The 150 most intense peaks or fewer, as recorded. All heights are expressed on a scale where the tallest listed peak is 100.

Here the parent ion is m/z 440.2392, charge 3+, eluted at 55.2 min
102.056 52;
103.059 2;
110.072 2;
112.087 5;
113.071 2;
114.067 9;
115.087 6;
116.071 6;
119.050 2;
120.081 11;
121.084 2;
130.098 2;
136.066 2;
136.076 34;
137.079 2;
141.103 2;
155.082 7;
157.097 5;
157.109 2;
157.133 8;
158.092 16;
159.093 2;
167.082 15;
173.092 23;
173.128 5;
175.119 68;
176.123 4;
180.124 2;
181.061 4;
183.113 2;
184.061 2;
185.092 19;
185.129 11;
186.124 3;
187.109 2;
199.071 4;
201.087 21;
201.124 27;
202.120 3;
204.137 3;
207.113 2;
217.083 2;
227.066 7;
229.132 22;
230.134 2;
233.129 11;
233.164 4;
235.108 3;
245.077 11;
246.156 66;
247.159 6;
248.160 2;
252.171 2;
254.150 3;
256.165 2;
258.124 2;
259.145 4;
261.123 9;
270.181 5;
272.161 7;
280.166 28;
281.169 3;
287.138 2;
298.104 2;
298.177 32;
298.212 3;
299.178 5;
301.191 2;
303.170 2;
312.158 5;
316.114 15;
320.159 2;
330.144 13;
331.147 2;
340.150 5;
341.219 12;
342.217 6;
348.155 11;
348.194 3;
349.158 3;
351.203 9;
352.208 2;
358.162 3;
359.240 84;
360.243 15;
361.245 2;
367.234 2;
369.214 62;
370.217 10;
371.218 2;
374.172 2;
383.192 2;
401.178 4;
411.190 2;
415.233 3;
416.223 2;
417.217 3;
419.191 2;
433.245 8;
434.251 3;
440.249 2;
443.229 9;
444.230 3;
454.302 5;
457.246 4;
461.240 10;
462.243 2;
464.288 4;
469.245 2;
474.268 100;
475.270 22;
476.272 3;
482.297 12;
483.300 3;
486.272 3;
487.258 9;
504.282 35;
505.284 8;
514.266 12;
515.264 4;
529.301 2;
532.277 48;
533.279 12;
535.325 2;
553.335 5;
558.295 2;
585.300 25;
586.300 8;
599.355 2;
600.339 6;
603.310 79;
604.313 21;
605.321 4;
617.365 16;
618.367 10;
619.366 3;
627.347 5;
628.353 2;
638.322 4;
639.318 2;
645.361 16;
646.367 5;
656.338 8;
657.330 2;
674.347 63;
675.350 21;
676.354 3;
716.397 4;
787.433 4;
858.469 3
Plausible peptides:
1. YPSLAIAEDIAR (confident, 99%)
Matched intensity: 87%; Backbone bonds with an ion: 10 of 11; Neutral mass: 1317.696 Da; Order not fixed by the main ion series: Y1-P2
Peak identities: 175.119 y(1), 246.156 y(2), 359.240 y(3), 180.124 y(3)^2, 474.268 y(4), 603.310 y(5), 674.347 y(6), 787.433 y(7), 858.469 y(8), 261.123 b(2), 348.155 b(3), 461.240 b(4), 532.277 b(5), 645.361 b(6), 716.397 b(7), 157.109 y(1)-H2O, 158.092 y(1)-NH3, 229.132 y(2)-NH3, 342.217 y(3)-NH3, 457.246 y(4)-NH3, 585.300 y(5)-H2O, 656.338 y(6)-H2O, 330.144 b(3)-H2O, 443.229 b(4)-H2O, 514.266 b(5)-H2O, 627.347 b(6)-H2O, 233.129 a(2), 320.159 a(3), 433.245 a(4), 504.282 a(5), 617.365 a(6), 157.097 int. PS-CO, 157.133 int. LA-CO, 167.082 int. PS-H2O, 173.092 int. AE-CO, 173.128 int. SL-CO, 183.113 int. SL-H2O, 185.092 int. PS, 185.129 int. LA, 201.087 int. AE, 201.124 int. SL, 217.083 int. ED-CO, 227.066 int. ED-H2O, 245.077 int. ED, 254.150 int. SLA-H2O, 256.165 int. AIA, 272.161 int. SLA, 280.166 int. PSL-H2O, 298.104 int. AED-H2O, 298.177 int. PSL, 298.212 int. LAI, 316.114 int. AED, 340.150 int. EDI-H2O, 358.162 int. EDI, 369.214 int. PSLA, 482.297 int. PSLAI, 553.335 int. PSLAIA, 102.056 E immonium, 112.087 R-NH3 immonium, 136.076 Y immonium, 103.059 E immonium M+1, 137.079 Y immonium M+1, 176.123 y(1) M+1, 230.134 y(2)-NH3 M+1, 247.159 y(2) M+1, 248.160 y(2) M+2, 281.169 int. PSL-H2O M+1, 299.178 int. PSL M+1, 331.147 b(3)-H2O M+1, 349.158 b(3) M+1, 360.243 y(3) M+1, 361.245 y(3) M+2, 370.217 int. PSLA M+1, 371.218 int. PSLA M+2, 434.251 a(4) M+1, 444.230 b(4)-H2O M+1, 462.243 b(4) M+1, 475.270 y(4) M+1, 476.272 y(4) M+2, 483.300 int. PSLAI M+1, 505.284 a(5) M+1, 533.279 b(5) M+1, 586.300 y(5)-H2O M+1, 604.313 y(5) M+1, 605.321 y(5) M+2, 618.367 a(6) M+1, 619.366 a(6) M+2, 628.353 b(6)-H2O M+1, 646.367 b(6) M+1, 675.350 y(6) M+1, 676.354 y(6) M+2

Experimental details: enzyme=trypsin. The method of fragmentation was HCD.